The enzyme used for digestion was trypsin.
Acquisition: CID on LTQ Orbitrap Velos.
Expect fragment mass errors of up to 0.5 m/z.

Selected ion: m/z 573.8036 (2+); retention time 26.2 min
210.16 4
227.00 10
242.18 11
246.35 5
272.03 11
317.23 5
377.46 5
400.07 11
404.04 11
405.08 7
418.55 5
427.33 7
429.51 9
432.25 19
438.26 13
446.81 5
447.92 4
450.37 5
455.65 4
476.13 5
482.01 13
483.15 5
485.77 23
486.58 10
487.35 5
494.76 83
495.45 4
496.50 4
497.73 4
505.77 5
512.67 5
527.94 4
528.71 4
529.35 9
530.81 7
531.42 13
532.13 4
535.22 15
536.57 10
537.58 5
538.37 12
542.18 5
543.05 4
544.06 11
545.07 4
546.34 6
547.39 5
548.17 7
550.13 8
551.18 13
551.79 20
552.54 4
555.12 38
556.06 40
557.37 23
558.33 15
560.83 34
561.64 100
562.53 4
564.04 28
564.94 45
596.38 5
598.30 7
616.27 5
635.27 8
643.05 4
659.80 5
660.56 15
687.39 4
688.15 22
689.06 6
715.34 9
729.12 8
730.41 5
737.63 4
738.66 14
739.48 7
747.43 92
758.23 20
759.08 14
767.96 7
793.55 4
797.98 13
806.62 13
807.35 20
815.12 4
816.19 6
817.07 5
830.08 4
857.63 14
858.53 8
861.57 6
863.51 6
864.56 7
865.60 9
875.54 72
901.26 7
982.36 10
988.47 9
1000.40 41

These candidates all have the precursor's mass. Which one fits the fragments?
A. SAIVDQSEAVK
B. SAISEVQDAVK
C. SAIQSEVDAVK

It is C, SAIQSEVDAVK.

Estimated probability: 0.99
Fragment assignments: 246.35 is y2, 272.03 is b3, 317.23 is y3, 400.07 is b4, 432.25 is y4, 438.26 is y8^2, 494.76 is y9^2, 531.42 is y5, 564.94 is precursor-H2O^2, 598.30 is b6-H2O, 616.27 is b6, 660.56 is y6, 715.34 is b7, 730.41 is y7-NH3, 747.43 is y7, 875.54 is y8, 988.47 is y9, 1000.40 is b10